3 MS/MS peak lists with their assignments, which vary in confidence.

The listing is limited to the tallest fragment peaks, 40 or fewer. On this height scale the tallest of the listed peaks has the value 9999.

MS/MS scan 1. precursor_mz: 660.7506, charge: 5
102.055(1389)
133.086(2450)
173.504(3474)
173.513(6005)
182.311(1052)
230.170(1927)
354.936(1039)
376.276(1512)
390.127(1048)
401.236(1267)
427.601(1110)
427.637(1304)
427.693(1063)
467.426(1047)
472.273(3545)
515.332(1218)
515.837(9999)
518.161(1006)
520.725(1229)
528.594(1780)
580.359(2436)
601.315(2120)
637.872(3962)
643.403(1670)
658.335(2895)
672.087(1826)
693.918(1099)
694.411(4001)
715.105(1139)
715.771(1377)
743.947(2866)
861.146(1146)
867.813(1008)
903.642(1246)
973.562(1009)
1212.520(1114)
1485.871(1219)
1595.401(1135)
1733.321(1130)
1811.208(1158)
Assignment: [TMT6plex]-GNAEGSS[Phospho]DEEGK[TMT6plex]LVIDEPAK[TMT6plex]EK[TMT6plex] as its M+1 isotope
Match probability: 0.50
Also possible: [TMT6plex]-GNAEGS[Phospho]SDEEGK[TMT6plex]LVIDEPAK[TMT6plex]EK[TMT6plex] as its M+1 isotope [0.50]
The doubt is over which residue is modified.
Peak identities (best match): 515.837 -> y5 2+, 694.411 -> y8 2+, 637.872 -> y7 2+, 472.273 -> b3, 658.335 -> b5, 743.947 -> y9 2+, 580.359 -> y6 2+, 601.315 -> b4, 230.170 -> whole tag, 672.087 -> y12 3+, 376.276 -> y1, 102.055 -> E immonium, 401.236 -> b2, 715.105 -> y13 3+

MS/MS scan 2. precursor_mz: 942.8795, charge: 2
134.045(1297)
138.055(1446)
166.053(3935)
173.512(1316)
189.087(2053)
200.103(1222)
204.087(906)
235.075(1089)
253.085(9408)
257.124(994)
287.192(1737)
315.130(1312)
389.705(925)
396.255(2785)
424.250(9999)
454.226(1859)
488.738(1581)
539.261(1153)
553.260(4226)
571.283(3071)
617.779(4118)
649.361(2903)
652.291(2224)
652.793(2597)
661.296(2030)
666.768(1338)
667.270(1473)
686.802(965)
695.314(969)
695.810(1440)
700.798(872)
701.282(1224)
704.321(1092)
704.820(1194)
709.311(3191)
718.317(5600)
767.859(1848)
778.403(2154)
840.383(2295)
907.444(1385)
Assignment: [TMT6plex]-GHPQEES[Phospho]EESNVSM[Oxidation]
Match probability: 0.99
Also possible: -
Modifications: a TMT 6/10/11-plex tag on the N-terminus, phosphorylation on S7 and oxidation on M14 | Theoretical neutral mass: 1883.7447 Da | Error: -0.2 ppm
Peak identities: 424.250 -> b2, 253.085 -> y2, 718.317 -> b11-H3PO4 2+, 553.260 -> b8-H3PO4 2+, 617.779 -> b9-H3PO4 2+, 166.053 -> y1, 649.361 -> b4, 396.255 -> a2, 778.403 -> b5, 189.087 -> y2-CH4SO, 661.296 -> b10-H3PO4 2+, 767.859 -> b12-H3PO4 2+, 287.192 -> b1, 488.738 -> b7-H3PO4 2+, 667.270 -> b9 2+ isotope, 907.444 -> b6, 666.768 -> b9 2+, 701.282 -> b10-H2O 2+, 235.075 -> y2-H2O

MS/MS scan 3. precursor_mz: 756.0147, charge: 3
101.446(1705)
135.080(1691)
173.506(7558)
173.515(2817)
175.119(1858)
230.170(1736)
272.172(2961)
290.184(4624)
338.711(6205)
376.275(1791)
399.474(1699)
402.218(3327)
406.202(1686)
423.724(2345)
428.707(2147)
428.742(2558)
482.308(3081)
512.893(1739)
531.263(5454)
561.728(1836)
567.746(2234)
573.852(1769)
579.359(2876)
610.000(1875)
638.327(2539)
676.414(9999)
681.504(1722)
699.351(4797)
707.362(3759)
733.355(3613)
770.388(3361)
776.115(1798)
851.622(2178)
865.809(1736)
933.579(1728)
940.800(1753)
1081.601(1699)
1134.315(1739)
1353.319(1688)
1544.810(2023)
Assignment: [TMT6plex]-GDQ[Deamidated]PAASGDSDDDEPPPLPR
Match probability: 0.90
Also possible: -
Modifications: a TMT 6/10/11-plex tag on the N-terminus and deamidation on Q3 | Theoretical neutral mass: 2265.0236 Da | Error: -0.6 ppm | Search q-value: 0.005
Peak identities: 676.414 -> y6, 338.711 -> y6 2+, 531.263 -> b3, 699.351 -> b5, 290.184 -> y5 2+, 770.388 -> b6, 402.218 -> b2, 482.308 -> y4, 272.172 -> y2, 579.359 -> y5, 175.119 -> y1, 230.170 -> whole tag

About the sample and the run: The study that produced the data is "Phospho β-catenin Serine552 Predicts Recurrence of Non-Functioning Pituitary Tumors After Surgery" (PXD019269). Sample: Homo sapiens. Digestion: trypsin. Precursors were fragmented using HCD; instrument: LTQ Orbitrap.